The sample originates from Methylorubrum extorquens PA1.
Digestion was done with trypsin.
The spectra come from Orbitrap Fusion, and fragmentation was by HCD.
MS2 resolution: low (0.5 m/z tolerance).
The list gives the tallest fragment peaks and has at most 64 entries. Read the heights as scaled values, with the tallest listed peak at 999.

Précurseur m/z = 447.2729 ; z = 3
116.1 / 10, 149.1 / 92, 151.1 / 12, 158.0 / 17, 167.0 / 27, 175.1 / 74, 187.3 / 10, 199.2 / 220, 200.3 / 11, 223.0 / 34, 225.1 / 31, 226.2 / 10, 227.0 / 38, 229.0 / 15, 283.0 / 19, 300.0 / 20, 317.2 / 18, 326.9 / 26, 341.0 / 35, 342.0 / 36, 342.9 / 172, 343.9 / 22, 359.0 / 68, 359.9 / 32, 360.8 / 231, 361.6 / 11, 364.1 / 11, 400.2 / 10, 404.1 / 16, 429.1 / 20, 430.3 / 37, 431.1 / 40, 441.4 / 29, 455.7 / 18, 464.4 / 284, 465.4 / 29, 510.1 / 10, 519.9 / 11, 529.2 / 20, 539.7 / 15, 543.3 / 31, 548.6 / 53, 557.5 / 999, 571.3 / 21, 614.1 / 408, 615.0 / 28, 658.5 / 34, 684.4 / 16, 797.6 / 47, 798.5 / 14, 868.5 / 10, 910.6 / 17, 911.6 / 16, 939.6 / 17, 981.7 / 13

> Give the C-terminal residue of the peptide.
Arginine, i.e. R.

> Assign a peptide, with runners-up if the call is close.
LLGEIRDLLAAR
Estimated confidence: 0.99

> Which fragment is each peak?
y1 175.1; a2 199.2; b2 227.0; b6(2+) 342.0; y4 430.3; prec-18(3+) 441.4; y8(2+) 464.4; y5 543.3; y10(2+) 557.5; y11(2+) 614.1; y6 658.5; b7 797.6; b7 iso1 798.5

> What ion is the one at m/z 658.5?
m/z 658.5 is labelled y6, which refers to the last 6 residues (DLLAAR), charge 1+.

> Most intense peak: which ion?
m/z 557.5 = y10(2+); the last 10 residues (GEIRDLLAAR), charge 2+.

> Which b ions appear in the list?
b2, b6 and b7.

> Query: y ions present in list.
y1, y4, y5, y6, y8, y10 and y11.